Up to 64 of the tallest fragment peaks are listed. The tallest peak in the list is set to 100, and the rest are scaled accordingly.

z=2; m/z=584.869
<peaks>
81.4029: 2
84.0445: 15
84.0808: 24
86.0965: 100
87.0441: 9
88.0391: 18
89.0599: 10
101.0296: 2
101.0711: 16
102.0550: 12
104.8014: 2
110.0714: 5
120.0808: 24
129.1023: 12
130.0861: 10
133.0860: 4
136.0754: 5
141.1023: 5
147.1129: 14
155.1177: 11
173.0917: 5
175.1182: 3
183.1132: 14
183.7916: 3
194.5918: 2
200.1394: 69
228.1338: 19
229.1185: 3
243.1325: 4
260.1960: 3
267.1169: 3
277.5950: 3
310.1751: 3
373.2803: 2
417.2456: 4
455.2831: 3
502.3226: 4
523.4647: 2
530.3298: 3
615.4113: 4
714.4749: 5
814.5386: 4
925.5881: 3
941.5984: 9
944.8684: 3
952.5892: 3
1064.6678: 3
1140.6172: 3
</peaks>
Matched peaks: 147.11 -> y1, 260.20 -> y2, 373.28 -> y3, 502.32 -> y4, 615.41 -> y5, 714.47 -> y6, 941.60 -> y8, 228.13 -> b2, 129.10 -> y1-H2O, 130.09 -> y1-NH3, 200.14 -> a2, 243.13 -> internal-LE, 455.28 -> internal-VLEL, 84.04 -> imm. E-H2O, 84.08 -> imm. K-NH3, 86.10 -> imm. L/I, 101.07 -> imm. Q, 102.06 -> imm. E
Call: NIQVVLELLK
ID confidence: secure
Modified residues: none; Chemical formula: C54H97N13O15; Theoretical neutral mass: 1167.7227 Da; Matched intensity: 66%; Cleavages seen: 7 of 9; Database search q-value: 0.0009; Observed mass: 1167.723 Da; Residues whose order the peaks leave open: N1-I2, Q3-V4

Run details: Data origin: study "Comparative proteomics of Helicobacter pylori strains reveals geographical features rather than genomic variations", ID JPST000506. Recorded for this sample: organism: Helicobacter pylori. The proteins had been digested by trypsin.